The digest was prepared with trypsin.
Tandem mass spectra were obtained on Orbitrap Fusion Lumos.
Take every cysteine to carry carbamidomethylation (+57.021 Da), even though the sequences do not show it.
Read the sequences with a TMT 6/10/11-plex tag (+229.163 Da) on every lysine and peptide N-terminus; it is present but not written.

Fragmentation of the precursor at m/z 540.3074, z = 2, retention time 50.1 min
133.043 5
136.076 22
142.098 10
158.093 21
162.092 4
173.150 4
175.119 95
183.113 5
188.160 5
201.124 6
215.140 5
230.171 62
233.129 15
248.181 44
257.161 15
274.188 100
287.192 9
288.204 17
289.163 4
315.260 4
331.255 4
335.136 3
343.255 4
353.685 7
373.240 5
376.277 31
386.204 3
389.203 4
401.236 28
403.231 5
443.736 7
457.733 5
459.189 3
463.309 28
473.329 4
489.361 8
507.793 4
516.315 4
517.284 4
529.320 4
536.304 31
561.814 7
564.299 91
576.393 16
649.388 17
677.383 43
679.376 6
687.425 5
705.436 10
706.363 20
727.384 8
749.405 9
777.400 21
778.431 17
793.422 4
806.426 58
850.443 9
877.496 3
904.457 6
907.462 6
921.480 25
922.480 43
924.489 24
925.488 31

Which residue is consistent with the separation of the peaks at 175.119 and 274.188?
With a residue mass of 99.068, valine (V) matches the gap of 99.069.

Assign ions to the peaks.
* 136.076 = imm Y
* 158.093 = y1-NH3
* 175.119 = y1
* 230.171 = tag ion
* 257.161 = y2-NH3
* 274.188 = y2
* 287.192 = b1
* 373.240 = a2
* 386.204 = y3-NH3
* 401.236 = b2
* 403.231 = y3
* 516.315 = y4
* 536.304 = a3
* 564.299 = b3
* 649.388 = a4
* 677.383 = b4
* 679.376 = y5
* 778.431 = a5
* 793.422 = y6
* 806.426 = b5

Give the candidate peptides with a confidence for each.
GNYIEVR - 99%